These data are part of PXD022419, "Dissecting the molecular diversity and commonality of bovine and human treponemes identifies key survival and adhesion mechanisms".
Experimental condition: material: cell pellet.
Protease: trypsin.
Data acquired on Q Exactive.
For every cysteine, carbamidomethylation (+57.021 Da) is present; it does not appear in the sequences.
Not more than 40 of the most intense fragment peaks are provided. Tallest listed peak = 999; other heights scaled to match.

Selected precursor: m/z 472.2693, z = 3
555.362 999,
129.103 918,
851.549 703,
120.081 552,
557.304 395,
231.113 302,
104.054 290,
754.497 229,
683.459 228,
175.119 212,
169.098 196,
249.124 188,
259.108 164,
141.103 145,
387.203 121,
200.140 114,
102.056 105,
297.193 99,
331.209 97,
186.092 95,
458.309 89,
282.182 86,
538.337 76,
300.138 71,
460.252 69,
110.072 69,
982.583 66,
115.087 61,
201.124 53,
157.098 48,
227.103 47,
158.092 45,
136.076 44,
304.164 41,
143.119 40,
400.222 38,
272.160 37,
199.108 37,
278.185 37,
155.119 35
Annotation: y1 +R = 175.119, y4 +AIV = 458.309, y5 +P = 555.362, y5^2 = 278.185, y6 +K = 683.459, y7 +A = 754.497, y8 +P = 851.549, y9 +M = 982.583, y1-17 = 158.092, y5-17 = 538.337, b2-18 = 259.108, a1 = 102.056, a2 = 249.124, internal GV-28 = 129.103, internal PA-28 = 141.103, internal GV = 157.098, internal PA = 169.098, internal AK = 200.140, internal PAI = 282.182, internal PAK = 297.193, internal MPA = 300.138, internal FGV = 304.164, immonium M = 104.054, immonium F = 120.081
Leading candidate: EFGVMPAKPAIVR
Confidence in the match: very high, 99%
Modified residues: none | Molecular formula: C65H107N17O16S | Error: +4.1 ppm | Backbone bonds with an ion: 7 of 12 | Neutral mass: 1413.786 Da
Likely also present: AAVTGIVEDPEVGR, 3+, precursor 471.59. Ions: y3 = 331.209, b5 = 400.222, y4 = 460.252, y5 = 557.304